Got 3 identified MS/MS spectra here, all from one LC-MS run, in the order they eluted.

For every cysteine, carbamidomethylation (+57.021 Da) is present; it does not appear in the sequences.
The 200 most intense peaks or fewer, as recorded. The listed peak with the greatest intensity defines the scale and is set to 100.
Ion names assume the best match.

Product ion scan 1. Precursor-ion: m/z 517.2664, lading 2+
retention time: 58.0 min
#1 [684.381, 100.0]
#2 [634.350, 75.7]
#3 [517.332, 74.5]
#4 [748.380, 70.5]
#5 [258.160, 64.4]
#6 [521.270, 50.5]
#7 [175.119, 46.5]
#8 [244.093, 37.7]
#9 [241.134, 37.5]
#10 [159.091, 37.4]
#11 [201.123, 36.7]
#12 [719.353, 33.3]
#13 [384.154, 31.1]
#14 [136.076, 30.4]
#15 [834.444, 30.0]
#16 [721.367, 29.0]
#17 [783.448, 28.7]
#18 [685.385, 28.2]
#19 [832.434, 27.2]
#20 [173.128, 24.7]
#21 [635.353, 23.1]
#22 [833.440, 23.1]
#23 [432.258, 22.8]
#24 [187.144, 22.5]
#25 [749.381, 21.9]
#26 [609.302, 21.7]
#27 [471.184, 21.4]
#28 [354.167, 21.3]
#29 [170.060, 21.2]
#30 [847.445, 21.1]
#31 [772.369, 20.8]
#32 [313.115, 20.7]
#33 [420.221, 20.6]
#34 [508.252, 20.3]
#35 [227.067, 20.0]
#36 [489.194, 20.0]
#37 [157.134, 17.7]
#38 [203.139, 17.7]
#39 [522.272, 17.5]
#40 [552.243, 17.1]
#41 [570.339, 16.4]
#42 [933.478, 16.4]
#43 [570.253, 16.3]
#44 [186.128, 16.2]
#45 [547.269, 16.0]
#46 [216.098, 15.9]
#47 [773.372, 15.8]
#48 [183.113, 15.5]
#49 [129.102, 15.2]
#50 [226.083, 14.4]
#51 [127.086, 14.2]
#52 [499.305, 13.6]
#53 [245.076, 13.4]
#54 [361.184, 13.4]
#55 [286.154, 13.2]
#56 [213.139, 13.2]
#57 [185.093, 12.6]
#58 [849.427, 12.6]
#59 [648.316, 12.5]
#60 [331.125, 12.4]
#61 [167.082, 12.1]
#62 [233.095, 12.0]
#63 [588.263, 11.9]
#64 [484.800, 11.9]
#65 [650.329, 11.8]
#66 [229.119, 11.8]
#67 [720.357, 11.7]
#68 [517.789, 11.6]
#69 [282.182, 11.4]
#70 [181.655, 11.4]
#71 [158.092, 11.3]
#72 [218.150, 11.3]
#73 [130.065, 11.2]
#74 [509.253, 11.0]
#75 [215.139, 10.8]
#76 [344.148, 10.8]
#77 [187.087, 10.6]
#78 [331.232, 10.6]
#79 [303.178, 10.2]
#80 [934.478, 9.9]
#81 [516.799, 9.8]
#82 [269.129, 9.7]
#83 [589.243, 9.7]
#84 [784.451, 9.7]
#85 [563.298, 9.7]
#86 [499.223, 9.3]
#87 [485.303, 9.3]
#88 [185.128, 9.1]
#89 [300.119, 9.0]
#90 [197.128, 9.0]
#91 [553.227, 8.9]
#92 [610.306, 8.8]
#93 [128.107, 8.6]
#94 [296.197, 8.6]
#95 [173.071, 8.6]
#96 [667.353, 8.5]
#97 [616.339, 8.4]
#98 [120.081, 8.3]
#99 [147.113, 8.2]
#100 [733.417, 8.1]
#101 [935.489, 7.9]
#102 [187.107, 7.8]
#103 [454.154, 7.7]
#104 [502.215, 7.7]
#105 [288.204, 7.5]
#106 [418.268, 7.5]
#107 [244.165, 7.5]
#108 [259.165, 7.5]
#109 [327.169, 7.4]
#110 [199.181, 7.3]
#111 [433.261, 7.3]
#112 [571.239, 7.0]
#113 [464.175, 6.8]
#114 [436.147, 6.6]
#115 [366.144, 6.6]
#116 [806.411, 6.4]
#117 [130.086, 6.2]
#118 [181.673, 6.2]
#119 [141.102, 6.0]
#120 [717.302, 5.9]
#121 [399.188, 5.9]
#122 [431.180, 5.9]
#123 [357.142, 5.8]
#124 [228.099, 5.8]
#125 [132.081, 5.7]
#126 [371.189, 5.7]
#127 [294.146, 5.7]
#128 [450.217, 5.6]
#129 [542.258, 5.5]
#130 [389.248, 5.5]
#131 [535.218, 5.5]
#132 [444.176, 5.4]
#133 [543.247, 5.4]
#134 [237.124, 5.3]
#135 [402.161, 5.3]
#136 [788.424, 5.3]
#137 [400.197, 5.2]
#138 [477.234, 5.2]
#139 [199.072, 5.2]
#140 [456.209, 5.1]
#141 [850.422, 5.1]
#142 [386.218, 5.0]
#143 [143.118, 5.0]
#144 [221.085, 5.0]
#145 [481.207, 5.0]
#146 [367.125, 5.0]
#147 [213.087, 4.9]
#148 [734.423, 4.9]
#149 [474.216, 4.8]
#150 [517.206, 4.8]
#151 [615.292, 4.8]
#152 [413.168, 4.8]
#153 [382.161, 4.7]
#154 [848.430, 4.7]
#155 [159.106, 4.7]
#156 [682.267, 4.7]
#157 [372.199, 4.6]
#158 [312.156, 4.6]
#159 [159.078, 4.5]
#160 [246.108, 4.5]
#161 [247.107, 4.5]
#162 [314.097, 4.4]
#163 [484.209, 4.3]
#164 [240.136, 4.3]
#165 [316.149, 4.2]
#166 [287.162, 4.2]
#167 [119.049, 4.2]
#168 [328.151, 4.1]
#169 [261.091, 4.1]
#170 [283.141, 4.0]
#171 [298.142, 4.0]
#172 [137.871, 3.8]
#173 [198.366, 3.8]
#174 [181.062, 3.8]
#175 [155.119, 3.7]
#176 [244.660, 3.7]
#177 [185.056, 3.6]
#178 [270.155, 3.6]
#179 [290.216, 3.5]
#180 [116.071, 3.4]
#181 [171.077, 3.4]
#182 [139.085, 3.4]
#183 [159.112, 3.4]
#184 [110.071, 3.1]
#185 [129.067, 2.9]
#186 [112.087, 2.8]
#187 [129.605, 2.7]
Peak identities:
mz,ion
175.12,y1
303.18,y2
450.22,y3
563.30,y4
748.38,y6
847.45,y7
286.15,b2
400.20,b3
158.09,y1-NH3
386.22,y3-CH4SO
570.34,y5-CH4SO
684.38,y6-CH4SO
783.45,y7-CH4SO
667.35,b6-CH4SO
258.16,a2
372.20,a3
112.09,Imm-R-NH3
159.09,Imm-W
259.17,a2 13C
685.39,y6-CH4SO 13C
749.38,y6 13C
784.45,y7-CH4SO 13C
Possible identities:
  WVNALM(ox)QR 0.99
Elemental formula: C45H72N14O12S | Theoretical neutral mass: 1032.5175 Da | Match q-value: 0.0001 | Taxon: Mycobacterium tuberculosis | Measured neutral mass: 1032.518 Da | Order taken from the database: none
Probable second peptide in the scan: NESASVEDLA, charge 2, m/z 517.74; its peaks: y2 203.14, b2 244.09, b3 331.13, b4 402.16, b5 489.19, b6 588.26, b7 717.30

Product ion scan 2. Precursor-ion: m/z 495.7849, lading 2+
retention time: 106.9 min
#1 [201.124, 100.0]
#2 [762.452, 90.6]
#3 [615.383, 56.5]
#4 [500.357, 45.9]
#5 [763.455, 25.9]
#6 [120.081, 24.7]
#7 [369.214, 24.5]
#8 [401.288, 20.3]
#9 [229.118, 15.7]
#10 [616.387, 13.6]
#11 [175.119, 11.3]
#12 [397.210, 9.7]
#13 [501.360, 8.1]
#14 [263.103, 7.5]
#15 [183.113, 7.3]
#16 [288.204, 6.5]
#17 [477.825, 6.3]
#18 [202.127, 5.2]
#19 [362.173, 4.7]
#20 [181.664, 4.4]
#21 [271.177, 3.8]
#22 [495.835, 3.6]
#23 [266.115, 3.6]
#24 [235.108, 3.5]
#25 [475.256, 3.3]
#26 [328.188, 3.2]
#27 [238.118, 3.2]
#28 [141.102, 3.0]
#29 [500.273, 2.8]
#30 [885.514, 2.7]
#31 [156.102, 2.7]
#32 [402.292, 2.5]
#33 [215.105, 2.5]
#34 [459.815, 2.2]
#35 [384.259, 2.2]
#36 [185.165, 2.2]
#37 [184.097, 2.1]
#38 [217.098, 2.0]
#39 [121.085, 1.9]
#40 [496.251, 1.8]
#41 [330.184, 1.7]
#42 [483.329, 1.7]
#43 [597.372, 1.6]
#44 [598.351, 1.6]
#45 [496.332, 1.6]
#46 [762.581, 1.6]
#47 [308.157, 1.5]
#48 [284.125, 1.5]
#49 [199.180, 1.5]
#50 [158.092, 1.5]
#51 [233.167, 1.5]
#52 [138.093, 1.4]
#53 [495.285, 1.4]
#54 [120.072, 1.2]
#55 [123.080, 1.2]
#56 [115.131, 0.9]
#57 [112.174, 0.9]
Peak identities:
mz,ion
175.12,y1
288.20,y2
401.29,y3
500.36,y4
615.38,y5
762.45,y6
229.12,b2
158.09,y1-NH3
271.18,y2-NH3
384.26,y3-NH3
483.33,y4-NH3
597.37,y5-H2O
598.35,y5-NH3
201.12,a2
215.11,int. DV
235.11,int. FD-CO
263.10,int. FD
328.19,int. DVL
362.17,int. FDV
475.26,int. LFDV
120.08,Imm-F
121.09,Imm-F 13C
202.13,a2 13C
402.29,y3 13C
501.36,y4 13C
616.39,y5 13C
763.46,y6 13C
Possible identities:
  DLFDVLIR 0.99
Elemental formula: C46H75N11O13 | Theoretical neutral mass: 989.5546 Da | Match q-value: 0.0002 | Taxon: Mycobacterium tuberculosis | Measured neutral mass: 989.555 Da | Order taken from the database: D1-L2

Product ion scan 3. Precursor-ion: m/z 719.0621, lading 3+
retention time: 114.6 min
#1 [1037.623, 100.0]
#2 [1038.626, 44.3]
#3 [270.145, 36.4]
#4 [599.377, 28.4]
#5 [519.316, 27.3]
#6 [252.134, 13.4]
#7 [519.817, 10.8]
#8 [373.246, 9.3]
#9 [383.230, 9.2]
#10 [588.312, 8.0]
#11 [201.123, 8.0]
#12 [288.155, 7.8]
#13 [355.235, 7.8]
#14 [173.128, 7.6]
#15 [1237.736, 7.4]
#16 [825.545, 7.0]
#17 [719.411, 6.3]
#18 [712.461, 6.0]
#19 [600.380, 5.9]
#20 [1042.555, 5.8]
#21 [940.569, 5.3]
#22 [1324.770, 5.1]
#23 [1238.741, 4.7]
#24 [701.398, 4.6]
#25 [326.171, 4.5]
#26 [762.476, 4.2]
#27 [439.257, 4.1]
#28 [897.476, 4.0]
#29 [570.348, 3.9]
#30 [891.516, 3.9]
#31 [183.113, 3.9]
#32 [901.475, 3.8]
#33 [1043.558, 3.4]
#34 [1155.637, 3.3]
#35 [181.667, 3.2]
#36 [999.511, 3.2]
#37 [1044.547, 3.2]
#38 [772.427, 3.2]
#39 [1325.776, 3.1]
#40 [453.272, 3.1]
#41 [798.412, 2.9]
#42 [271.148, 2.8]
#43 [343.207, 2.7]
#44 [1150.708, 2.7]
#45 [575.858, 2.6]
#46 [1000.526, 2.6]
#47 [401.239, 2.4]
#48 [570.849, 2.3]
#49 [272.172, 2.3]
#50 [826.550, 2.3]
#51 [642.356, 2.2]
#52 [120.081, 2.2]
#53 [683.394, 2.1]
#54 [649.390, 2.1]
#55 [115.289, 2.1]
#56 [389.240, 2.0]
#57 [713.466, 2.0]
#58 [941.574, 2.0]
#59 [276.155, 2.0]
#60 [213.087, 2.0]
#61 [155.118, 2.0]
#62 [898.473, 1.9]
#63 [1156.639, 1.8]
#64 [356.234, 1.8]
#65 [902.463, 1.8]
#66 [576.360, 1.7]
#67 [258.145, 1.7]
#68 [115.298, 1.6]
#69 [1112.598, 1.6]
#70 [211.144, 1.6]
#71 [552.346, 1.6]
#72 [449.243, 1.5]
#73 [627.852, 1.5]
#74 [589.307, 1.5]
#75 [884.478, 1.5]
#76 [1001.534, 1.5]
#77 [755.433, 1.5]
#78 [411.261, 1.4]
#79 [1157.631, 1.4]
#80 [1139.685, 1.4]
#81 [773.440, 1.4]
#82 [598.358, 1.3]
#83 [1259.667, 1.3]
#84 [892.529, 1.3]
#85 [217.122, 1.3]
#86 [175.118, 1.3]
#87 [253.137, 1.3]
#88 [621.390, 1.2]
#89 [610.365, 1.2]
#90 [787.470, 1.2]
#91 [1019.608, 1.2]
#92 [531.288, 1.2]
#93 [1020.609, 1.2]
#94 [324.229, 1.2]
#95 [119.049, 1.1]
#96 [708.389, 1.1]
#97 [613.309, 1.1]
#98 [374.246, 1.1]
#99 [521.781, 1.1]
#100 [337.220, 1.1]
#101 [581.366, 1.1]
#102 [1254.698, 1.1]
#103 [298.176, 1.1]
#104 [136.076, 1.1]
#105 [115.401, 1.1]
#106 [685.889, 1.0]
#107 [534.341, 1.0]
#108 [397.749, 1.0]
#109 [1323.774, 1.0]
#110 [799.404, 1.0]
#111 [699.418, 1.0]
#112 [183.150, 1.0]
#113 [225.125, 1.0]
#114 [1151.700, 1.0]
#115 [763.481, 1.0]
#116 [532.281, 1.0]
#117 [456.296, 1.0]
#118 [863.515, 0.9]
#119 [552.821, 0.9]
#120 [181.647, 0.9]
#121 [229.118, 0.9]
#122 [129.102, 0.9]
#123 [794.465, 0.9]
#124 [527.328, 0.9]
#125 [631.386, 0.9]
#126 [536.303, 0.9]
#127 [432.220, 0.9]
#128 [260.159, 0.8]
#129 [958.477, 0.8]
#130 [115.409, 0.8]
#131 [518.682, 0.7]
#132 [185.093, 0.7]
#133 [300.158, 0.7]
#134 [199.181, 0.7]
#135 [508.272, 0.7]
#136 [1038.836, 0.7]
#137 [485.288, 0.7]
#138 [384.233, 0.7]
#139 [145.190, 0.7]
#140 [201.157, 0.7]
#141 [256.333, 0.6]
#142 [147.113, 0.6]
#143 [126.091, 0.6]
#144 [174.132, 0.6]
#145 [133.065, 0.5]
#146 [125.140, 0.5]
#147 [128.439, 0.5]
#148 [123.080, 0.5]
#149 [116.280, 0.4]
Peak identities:
mz,ion
175.12,y1
432.22,y4
531.29,y5
588.31,y6
701.40,y7
772.43,y8
901.48,y9
1000.53,y10
485.29,b5
598.36,b6
699.42,b7
1042.56,b10
521.78,b10^2
1155.64,b11
1254.70,b12
627.85,b12^2
683.39,y7-H2O
397.75,b8-H2O^2
1001.53,y10 13C
1043.56,b10 13C
1156.64,b11 13C
Possible identities:
  RAGTVLTLDDLVEAIGVDAAR 0.90
Elemental formula: C92H159N27O32 | Theoretical neutral mass: 2154.1644 Da | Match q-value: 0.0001 | Taxon: Mycobacterium tuberculosis | Measured neutral mass: 2154.164 Da | Order taken from the database: R1-V5, L8-D10, D18-A20
Probable second peptide in the scan: ISSLPDLLPLLEK, charge 2, m/z 719.43; its peaks: y1 147.11, b2 201.12, y2 276.16, b3 288.16, y3 389.24, b4 401.24, y5 599.38, y6 712.46, y7 825.55, y8 940.57, y9 1037.62, y10 1150.71, y11 1237.74, y12 1324.77

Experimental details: Taxon: Mycobacterium tuberculosis H37Rv. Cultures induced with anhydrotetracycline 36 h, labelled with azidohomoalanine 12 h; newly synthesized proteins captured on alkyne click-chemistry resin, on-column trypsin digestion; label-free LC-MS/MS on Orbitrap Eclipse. Cleavage enzyme: trypsin. The spectra were recorded on Orbitrap Eclipse.